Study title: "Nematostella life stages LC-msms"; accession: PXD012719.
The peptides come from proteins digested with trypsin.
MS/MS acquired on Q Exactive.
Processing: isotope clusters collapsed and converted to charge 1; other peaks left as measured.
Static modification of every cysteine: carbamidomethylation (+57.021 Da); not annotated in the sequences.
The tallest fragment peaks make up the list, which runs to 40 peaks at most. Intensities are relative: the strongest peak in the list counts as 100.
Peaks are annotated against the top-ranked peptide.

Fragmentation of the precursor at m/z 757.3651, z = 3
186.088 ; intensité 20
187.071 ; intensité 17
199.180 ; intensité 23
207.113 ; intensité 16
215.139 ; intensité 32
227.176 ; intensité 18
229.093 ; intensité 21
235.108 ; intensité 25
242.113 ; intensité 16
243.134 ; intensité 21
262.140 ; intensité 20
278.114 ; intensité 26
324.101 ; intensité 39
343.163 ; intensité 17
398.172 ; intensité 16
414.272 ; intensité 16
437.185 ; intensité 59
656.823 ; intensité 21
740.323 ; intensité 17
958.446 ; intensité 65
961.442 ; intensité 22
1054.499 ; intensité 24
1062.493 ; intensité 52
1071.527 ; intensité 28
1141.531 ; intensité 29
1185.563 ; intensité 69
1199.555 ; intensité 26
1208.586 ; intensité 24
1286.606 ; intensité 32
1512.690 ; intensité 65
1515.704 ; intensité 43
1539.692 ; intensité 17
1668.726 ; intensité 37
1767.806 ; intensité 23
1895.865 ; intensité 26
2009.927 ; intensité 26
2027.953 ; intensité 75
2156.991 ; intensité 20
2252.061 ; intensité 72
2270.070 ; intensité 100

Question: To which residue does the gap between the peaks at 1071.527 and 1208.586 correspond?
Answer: The gap comes to 137.059. The residue that fits is histidine (H), residue mass 137.059.

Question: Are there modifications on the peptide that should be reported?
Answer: No reportable modification.

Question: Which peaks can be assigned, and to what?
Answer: 215.14 is a(2), 243.13 is b(2), 262.14 is y(2), 656.82 is y(11) 2+, 958.45 is b(8), 961.44 is y(8), 1054.50 is b(9)-NH3, 1062.49 is y(9), 1071.53 is b(9), 1199.56 is y(10), 1208.59 is b(10), 1539.69 is b(13), 1668.73 is b(14), 1767.81 is b(15), 1895.87 is b(16), 2009.93 is y(17)-H2O, 2027.95 is y(17), 2156.99 is y(18), 2270.07 is p

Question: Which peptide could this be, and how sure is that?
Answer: LESELDRDIHTDDEVQLDK
Assignment confidence: secure, 99%